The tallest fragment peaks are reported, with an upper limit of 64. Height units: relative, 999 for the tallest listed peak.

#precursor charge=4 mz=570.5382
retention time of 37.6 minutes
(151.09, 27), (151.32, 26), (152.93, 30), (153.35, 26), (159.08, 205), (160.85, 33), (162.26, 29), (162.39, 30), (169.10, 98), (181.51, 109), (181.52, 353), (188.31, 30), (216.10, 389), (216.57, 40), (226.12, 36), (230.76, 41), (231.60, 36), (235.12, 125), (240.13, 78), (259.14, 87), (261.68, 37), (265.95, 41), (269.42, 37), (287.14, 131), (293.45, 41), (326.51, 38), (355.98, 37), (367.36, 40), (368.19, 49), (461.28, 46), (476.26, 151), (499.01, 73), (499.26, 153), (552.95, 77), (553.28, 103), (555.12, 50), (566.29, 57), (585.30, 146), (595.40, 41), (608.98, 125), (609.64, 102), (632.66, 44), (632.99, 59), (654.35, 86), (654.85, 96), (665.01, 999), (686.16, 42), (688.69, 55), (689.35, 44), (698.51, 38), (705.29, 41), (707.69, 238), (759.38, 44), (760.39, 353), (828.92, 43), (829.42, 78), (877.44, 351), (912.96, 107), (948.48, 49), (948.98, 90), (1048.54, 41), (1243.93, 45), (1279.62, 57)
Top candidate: SAGAPAAPHPDTGRGFVVDGFPR (0.90)
PTMs: none | Monoisotopic mass: 2278.1243 Da | Error: -0.3 ppm | Bond coverage: 9 of 22 | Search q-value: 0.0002 | Protein's organism: Chlamydomonas reinhardtii | Stretches of unproven order: S1-A2, H9-D11, T12-D19, G20-R23
Peak labels: 476.26 is y4+, 654.35 is y12++, 828.92 is y15++, 552.95 is y15+++, 877.44 is y16++, 585.30 is y16+++, 912.96 is y17++, 608.98 is y17+++, 948.48 is y18++, 632.66 is y18+++, 665.01 is y19+++, 688.69 is y20+++, 707.69 is y21+++, 159.08 is b2+, 216.10 is b3+, 287.14 is b4+, 259.14 is a4+, 566.29 is parent-NH3++++, 760.39 is parent+++, 169.10 is internal AP, 226.12 is internal GAP, 235.12 is internal PH, 240.13 is internal APA, 553.28 is y15+++ 13C, 632.99 is y18+++ 13C, 654.85 is y12++ 13C, 829.42 is y15++ 13C, 948.98 is y18++ 13C

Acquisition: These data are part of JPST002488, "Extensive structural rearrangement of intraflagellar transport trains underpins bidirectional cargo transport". Sampled organism(s): Chlamydomonas reinhardtii. The study determines the structure of retrograde intraflagellar transport trains in Chlamydomonas cilia using cryo-electron tomography and in situ cross-linking mass spectrometry. Cilia from a temperature-sensitive dynein-2 mutant, shifted to the restrictive temperature to enrich retrograde trains, were cross-linked with DSSO during deciliation. Size-exclusion fractions of the digest were analysed by LC-MS in two independent preparations. The sample: strain: CC-4422 (dhc1b-3, mt+); genotype: dhc1b-3 temperature-sensitive dynein-2 heavy chain mutant; material: cilia; treatment: 34 °C for 10 hours, in situ DSSO cross-linking; medium: Tris-acetate-phosphate (TAP); extract: DSSO cross-linked peptides, size exclusion chromatography fraction; fraction: SEC C4. The protein sample was treated with trypsin for digestion. Recorded on Orbitrap Eclipse.